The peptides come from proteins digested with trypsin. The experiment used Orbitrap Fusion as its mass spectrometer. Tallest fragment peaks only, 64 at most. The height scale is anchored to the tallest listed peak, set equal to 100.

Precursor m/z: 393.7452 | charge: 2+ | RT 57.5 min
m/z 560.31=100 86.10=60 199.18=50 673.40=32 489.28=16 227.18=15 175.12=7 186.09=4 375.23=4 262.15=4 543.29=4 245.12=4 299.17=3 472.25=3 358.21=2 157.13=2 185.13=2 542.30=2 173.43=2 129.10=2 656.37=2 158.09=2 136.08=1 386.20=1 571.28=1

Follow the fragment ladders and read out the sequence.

Precursor m/z 393.7452, charge 2+, neutral mass 785.476 Da.

Beginning at water plus a proton (19.018), read the y ions from the C-terminus:
y1 175.12: +156.10 = R
y2 262.15: +87.03 = S
y3 375.23: +113.08 = L/I
y4 489.28: +114.05 = N
y5 560.31: +71.03 = A
y6 673.40: +113.09 = L/I
The last y ion falls 113.08 short of MH+, which corresponds to L/I

The sequence assigned to this spectrum is ILANLSR, and its computed mass is 785.476 Da. The mass differences alone cannot distinguish L from I.

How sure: high, 95%
Explained peaks:
- imm. L/I, 86.10
- LA-CO internal, 157.13
- y1-NH3, 158.09
- y1, 175.12
- LA internal, 185.13
- AN internal, 186.09
- a2, 199.18
- b2, 227.18
- y2-NH3, 245.12
- y2, 262.15
- LAN internal, 299.17
- y3-NH3, 358.21
- y3, 375.23
- ANLS internal, 386.20
- y4-NH3, 472.25
- y4, 489.28
- y5-H2O, 542.30
- y5-NH3, 543.29
- y5, 560.31
- y6-NH3, 656.37
- y6, 673.40